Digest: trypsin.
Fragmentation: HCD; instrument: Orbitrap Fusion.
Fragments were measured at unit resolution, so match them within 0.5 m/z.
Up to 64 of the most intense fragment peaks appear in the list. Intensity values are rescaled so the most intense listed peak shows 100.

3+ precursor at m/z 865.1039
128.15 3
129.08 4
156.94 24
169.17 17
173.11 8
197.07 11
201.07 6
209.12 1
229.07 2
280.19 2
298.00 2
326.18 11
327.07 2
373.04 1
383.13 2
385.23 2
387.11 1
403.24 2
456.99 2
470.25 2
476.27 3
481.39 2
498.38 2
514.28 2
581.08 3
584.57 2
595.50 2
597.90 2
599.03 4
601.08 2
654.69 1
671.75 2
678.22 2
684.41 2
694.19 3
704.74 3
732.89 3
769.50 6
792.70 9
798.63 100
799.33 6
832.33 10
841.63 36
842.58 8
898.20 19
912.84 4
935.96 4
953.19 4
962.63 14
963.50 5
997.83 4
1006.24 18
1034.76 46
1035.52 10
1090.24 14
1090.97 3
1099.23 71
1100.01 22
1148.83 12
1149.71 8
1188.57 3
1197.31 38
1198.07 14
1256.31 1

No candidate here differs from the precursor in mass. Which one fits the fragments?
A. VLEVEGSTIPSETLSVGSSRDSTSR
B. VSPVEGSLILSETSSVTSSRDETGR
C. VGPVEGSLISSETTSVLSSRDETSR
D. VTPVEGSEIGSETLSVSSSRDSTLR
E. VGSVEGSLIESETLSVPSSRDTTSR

D fits best.

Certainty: confident
Matched peaks:
156.94,y1-H2O
173.11,a2
201.07,b2
280.19,b3-H2O
476.27,y4
498.38,a5
597.90,y11^2
704.74,y13^2
769.50,y14^2
798.63,y23^3
799.33,b8
832.33,y24^3 or y16-H2O^2
841.63,y16^2
898.20,y17^2
962.63,y18^2
1006.24,y19^2
1034.76,y20^2
1090.24,y21-H2O^2
1099.23,y21^2
1148.83,y22^2
1197.31,y23^2